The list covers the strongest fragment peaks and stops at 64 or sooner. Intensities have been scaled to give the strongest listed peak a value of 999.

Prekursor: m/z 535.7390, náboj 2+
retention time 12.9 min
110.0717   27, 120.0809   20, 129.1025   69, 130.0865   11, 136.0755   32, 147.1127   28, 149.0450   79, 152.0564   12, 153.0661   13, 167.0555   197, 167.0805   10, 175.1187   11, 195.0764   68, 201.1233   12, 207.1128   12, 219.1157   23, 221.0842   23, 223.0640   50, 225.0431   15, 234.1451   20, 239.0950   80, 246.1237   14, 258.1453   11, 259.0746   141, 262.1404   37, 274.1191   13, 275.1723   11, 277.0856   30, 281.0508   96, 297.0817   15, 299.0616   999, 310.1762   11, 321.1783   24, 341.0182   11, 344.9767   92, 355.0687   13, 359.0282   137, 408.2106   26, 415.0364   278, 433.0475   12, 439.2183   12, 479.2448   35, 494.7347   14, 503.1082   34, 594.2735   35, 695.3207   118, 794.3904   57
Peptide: (ac)-SM(ox)VTDASSSK (secure, 99%)
Modified residues: acetylation on the N-terminus and oxidation on M2
Cleavages seen: 8 of 9
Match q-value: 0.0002
Precursor neutral mass: 1069.463 Da
Order taken from the database: S1-M2
Fragment annotation: y1-H2O at 129.1025 | y1-NH3 at 130.0865 | y1 at 147.1127 | y2 at 234.1451 | b2-H2O at 259.0746 | b2 at 277.0856 | y3 at 321.1783 | y4 at 408.2106 | y5 at 479.2448 | y6 at 594.2735 | y7 at 695.3207 | y8 at 794.3904

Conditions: Digestion protease: trypsin. Acquisition details: instrument Q Exactive, fragmentation HCD.